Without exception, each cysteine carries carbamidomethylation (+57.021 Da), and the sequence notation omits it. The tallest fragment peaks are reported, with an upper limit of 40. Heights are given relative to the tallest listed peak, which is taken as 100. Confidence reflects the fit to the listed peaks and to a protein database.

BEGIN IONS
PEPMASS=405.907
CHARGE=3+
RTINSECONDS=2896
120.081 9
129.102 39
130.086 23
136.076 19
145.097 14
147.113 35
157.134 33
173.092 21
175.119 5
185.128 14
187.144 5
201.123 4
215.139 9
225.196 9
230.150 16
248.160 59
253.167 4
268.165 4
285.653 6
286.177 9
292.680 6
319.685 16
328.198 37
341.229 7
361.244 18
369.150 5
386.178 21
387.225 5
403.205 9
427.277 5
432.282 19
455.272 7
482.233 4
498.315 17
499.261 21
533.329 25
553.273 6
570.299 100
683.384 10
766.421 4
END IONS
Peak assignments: 129.102 y1-H2O, 130.086 y1-NH3, 145.097 internal-TA-CO, 147.113 y1, 157.134 a2, 173.092 internal-TA, 185.128 b2, 187.144 internal-LT-CO, 215.139 internal-LT, 230.150 y2-H2O, 248.160 y2, 268.165 internal-LTA-H2O, 285.653 b5++, 286.177 internal-LTA, 341.229 b3, 361.244 y3, 386.178 internal-RND, 387.225 internal-TALT, 427.277 a4, 432.282 y4, 455.272 b4, 499.261 internal-LRND, 533.329 y5, 553.273 b5-NH3, 570.299 b5, 683.384 b6, 766.421 b7-H2O
Ranked matches: {"ALRNDLTALTK": "99%"}
PTMs: none | Elemental formula: C52H94N16O17 | Calculated mass: 1214.6983 Da | Matched intensity: 79% | Measured neutral mass: 1214.699 Da

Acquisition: The sample was obtained from Treponema denticola ATCC 35405. Enzyme used for proteolysis: trypsin. The instrument in this experiment was Q Exactive.